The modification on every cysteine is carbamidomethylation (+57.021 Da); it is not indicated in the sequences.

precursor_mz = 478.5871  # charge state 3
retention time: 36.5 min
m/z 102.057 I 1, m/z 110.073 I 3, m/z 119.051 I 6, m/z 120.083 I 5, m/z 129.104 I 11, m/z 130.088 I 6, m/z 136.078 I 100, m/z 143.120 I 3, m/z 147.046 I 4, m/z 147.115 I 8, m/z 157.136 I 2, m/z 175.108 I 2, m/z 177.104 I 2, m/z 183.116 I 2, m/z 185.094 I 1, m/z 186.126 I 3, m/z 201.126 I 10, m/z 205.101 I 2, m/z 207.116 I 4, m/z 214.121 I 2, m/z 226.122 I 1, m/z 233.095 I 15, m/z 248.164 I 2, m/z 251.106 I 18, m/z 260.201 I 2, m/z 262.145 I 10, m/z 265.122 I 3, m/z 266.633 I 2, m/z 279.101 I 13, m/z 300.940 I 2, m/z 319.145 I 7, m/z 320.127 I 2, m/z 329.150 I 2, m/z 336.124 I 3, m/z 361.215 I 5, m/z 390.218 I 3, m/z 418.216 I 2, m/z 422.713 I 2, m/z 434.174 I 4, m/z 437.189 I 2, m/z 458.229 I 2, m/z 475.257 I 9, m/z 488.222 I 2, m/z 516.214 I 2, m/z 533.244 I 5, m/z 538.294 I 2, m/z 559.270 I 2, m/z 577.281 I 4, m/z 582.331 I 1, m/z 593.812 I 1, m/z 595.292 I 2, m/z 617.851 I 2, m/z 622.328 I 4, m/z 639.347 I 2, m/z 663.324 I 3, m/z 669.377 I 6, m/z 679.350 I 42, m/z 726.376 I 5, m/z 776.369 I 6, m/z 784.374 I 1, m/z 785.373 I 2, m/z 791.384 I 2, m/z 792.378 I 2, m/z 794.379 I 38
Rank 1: EVHQTLSTDYIK - 99%
Mods: none
Elemental formula: C63H100N16O22
Precursor error: +13.7 ppm
Bond coverage: 6 of 11
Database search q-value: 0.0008
Peak assignments: 102.057: a1; 110.073: H immonium; 129.104: y1-H2O; 130.088: y1-NH3; 136.078: Y immonium; 147.115: y1; 201.126: a2; 260.201: y2; 538.294: y4; 577.281: b5-H2O; 595.292: b5; 639.347: y5; 726.376: y6
Probable second peptide in the scan: YDGFNVDK/2 at m/z 479.23, with 262.145: y2; 279.101: b2; 336.124: b3; 361.215: y3; 475.257: y4; 622.328: y5; 679.350: y6; 794.379: y7

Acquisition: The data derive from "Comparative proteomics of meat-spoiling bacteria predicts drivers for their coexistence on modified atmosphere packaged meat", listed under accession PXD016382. The sample: material: bacterial cells; medium: meat simulation medium; time: exponential growth phase. Protease: trypsin. Acquisition details: instrument Q Exactive HF-X, fragmentation HCD.